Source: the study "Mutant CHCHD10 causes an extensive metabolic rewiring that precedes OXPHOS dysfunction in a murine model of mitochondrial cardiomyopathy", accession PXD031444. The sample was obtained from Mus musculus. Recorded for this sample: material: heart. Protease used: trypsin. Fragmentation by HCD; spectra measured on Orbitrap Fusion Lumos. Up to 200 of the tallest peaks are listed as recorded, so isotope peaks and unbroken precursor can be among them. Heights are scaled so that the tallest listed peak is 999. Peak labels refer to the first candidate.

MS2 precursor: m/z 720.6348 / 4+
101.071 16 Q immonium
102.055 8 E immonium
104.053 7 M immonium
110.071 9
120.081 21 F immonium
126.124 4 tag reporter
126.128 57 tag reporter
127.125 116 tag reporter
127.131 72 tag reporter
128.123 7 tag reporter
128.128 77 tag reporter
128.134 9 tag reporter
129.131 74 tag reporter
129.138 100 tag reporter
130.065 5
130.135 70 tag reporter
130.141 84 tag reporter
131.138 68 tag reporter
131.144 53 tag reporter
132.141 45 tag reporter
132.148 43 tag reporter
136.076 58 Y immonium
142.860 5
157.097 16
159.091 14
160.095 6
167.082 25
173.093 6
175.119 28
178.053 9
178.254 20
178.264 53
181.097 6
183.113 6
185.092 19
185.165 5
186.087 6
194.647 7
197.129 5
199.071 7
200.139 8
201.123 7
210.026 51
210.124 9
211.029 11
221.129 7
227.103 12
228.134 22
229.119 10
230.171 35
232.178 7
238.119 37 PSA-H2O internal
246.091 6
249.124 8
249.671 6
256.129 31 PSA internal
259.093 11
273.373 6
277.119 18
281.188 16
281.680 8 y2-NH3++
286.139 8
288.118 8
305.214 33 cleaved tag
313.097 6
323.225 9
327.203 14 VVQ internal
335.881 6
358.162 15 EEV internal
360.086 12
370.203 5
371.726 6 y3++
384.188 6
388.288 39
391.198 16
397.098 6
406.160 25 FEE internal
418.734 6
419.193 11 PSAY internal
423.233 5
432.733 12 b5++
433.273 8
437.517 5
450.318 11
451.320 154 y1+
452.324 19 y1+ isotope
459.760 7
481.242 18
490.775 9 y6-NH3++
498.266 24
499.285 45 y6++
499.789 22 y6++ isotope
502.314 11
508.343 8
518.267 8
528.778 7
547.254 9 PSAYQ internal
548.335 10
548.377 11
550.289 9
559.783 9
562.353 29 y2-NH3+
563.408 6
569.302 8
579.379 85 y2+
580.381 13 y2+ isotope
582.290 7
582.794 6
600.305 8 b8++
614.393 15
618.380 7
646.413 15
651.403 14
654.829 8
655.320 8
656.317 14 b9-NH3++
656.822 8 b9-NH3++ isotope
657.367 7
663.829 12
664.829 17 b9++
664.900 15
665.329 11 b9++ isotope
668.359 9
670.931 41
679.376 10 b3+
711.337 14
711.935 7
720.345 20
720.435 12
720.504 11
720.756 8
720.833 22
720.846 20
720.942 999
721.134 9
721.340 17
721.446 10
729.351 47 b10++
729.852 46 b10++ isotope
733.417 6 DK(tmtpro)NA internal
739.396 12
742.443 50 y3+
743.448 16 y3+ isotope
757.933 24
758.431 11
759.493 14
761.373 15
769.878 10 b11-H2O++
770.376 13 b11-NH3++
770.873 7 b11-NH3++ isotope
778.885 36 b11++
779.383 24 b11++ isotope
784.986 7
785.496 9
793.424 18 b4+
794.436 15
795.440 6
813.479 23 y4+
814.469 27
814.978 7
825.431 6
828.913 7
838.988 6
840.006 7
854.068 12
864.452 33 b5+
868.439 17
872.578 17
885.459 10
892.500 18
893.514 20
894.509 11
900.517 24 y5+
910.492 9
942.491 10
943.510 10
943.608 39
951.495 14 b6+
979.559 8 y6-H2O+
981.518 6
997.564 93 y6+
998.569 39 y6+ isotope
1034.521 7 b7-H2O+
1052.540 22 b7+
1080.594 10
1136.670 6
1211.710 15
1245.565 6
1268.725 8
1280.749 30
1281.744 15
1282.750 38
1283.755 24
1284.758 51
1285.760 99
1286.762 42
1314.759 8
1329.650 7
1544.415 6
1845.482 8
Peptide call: MDK(tmtpro)NASTFEEVVQVPSAYQK(tmtpro)
Certainty: 0.99
Elemental formula: C115[13C]14H205N27[15N]4O40S
Error: +2.4 ppm
Bond coverage: 15 of 19
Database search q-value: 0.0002
Source protein: Src substrate cortactin (Cttn, Q60598)
Protein positions: 317-336
Protein's organism: Mus musculus
Measured neutral mass: 2878.510 Da